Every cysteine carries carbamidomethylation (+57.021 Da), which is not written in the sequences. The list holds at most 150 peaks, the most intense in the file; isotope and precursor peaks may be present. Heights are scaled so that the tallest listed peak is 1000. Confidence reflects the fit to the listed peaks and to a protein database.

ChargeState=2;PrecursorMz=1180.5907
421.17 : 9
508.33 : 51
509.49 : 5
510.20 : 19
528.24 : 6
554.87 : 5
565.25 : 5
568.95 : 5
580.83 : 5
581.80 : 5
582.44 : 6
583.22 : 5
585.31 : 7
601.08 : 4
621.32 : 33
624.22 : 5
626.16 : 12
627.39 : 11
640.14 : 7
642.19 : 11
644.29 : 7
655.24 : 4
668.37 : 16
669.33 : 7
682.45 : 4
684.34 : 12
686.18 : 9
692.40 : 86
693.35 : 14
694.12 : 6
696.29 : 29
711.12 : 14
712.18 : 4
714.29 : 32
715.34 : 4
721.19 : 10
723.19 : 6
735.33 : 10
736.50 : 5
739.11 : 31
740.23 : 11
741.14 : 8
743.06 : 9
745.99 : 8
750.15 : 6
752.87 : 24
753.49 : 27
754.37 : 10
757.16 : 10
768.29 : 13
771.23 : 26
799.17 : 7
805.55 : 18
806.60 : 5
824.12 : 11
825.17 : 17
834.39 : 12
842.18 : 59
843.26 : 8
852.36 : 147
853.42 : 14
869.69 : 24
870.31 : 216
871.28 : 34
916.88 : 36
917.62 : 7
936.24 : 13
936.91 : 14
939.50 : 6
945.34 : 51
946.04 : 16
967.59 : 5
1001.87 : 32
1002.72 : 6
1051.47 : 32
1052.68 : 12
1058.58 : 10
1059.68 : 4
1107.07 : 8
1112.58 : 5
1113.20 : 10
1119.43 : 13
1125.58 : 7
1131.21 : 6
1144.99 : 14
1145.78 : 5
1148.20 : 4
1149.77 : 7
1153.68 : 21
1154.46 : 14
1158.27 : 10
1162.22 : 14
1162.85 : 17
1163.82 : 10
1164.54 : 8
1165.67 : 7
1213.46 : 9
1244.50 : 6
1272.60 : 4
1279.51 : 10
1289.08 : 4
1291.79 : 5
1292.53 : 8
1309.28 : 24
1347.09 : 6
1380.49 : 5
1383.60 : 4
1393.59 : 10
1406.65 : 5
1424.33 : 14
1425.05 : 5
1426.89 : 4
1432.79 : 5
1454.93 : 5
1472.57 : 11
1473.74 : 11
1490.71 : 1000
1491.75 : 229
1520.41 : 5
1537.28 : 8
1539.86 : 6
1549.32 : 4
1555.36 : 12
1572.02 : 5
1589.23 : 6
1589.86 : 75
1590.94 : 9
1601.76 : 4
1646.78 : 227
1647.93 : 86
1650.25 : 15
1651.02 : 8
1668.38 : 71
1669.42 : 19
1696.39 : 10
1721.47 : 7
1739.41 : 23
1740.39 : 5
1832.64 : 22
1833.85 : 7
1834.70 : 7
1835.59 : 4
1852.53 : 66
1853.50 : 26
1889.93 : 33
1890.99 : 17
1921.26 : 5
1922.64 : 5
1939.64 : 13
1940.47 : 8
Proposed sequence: EDILGWGVPNDIDMIALSFVR, probability 0.99
Modifications: none; Chemical formula: C107H166N26O32S; Explained intensity: 66%; Protein match: Pyruvate kinase (Os04g0677500, Q0J908); Protein's organism: Oryza sativa; Observed mass: 2359.167 Da; Order not shown by the fragments: E1-I3, P9-I12, D13-I15, S18-R21
Annotation:
- 508.33: y4
- 509.49: y4 isotope
- 621.32: y5
- 692.40: y6
- 693.35: y6 isotope
- 696.29: b6-H2O
- 714.29: b6
- 715.34: b6 isotope
- 753.49: b7-H2O
- 754.37: b7-H2O isotope
- 771.23: b7
- 852.36: b8-H2O
- 853.42: b8-H2O isotope
- 870.31: b8
- 871.28: b8 isotope
- 916.88: y16^2
- 945.34: y17^2
- 1001.87: y18^2
- 1051.47: y9
- 1490.71: y13
- 1491.75: y13 isotope
- 1589.86: y14
- 1590.94: y14 isotope
- 1646.78: y15
- 1647.93: y15 isotope
- 1889.93: y17
- 1890.99: y17 isotope

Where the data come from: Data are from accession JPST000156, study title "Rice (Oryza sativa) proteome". organism=Oryza sativa. The sample: material: undifferentiated cultured cells; extract: tryptic digest; fraction: IEF fraction 1. Proteolysis: trypsin. Acquisition instrument: LTQ Orbitrap. MS2 resolution: low (0.5 m/z tolerance).